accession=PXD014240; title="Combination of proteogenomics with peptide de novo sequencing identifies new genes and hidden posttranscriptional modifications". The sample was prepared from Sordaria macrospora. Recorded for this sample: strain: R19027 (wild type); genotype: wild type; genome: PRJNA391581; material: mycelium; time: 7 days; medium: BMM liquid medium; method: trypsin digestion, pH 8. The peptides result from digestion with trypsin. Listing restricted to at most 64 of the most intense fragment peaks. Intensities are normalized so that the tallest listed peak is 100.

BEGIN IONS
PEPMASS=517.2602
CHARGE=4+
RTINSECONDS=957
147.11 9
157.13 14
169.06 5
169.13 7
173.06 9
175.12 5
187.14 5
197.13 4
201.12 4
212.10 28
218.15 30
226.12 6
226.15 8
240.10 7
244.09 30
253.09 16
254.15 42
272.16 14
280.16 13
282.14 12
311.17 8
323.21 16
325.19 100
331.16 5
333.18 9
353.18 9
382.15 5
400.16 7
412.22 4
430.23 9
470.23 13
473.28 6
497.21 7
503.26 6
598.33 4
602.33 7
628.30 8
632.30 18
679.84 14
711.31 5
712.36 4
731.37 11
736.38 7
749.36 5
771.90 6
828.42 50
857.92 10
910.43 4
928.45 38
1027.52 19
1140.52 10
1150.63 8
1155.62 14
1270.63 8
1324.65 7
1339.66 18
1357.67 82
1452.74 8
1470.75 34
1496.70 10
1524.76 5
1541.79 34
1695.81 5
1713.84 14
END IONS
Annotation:
147.11	y1
169.06	internal N(-nh3)A
173.06	internal GD
201.12	y2-NH3
218.15	y2
240.10	internal N(-nh3)AA
244.09	internal EN
253.09	internal HD
254.15	a3
272.16	internal AIS
282.14	b3
325.19	a4
331.16	internal SDK
333.18	y3
353.18	b4
430.23	internal SDKV
470.23	y4
598.33	y5
910.43	y8-H2O
928.45	y8
1027.52	y9
1155.62	y10
1270.63	y11
1339.66	y12-H2O
1357.67	y12
1452.74	y13-H2O
1470.75	y13
1524.76	y14-NH3
1541.79	y14
1695.81	y16-H2O
1713.84	y16
Matches:
  LN(-nh3)AAGDAISDKVSENKHDAK, fair
Precursor neutral mass: 2065.012 Da